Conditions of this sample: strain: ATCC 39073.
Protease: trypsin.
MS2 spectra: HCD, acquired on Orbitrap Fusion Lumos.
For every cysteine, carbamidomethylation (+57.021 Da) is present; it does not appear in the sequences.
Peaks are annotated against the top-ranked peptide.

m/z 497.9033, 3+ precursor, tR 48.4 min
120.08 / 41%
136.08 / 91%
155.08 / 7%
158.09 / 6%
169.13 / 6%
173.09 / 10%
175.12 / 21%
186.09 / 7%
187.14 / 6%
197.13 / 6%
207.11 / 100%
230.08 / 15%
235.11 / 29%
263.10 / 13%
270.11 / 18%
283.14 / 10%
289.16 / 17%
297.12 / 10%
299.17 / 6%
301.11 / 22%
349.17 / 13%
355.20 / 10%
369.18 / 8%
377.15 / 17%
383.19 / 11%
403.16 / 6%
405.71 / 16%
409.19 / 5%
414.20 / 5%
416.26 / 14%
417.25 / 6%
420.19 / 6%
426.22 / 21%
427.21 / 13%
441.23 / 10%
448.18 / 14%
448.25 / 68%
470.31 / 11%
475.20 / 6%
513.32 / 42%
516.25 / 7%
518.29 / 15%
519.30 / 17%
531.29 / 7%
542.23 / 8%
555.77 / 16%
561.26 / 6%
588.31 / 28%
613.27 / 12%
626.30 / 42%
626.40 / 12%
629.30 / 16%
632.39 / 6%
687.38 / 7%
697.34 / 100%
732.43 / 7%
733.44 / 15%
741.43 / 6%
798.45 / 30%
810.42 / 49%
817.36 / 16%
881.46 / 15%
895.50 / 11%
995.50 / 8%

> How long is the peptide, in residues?
14 amino acid residues.

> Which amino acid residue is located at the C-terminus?
Arginine, symbol R.

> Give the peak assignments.
207.11: a2
697.34: y7
136.08: imm Y
810.42: y8
626.30: y6
120.08: imm F
235.11: b2
301.11: int. DNA
175.12: y1
426.22: y4
289.16: y3
377.15: int. FDN
629.30: y12²⁺
555.77: y11²⁺
405.71: y8²⁺
881.46: y9
230.08: int. DN
448.18: int. FDNA
263.10: int. FD
349.17: y7²⁺
441.23: y9²⁺
995.50: y10
186.09: int. NA
158.09: y1-NH3
299.17: int. NAL
409.19: int. AEAH
414.20: int. DNAL

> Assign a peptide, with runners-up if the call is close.
AYFDNALAEAHGGR (confidence 99%)

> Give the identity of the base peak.
The ion observed at m/z 207.11 is a2. It represents the first 2 residues (AY), charge 1+, minus CO.

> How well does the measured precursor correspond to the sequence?
That is an error of -1.5 ppm, since the calculated m/z is 497.9040.

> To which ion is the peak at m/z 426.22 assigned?
Identity of m/z 426.22: y4 - the last 4 residues (HGGR), charge 1+.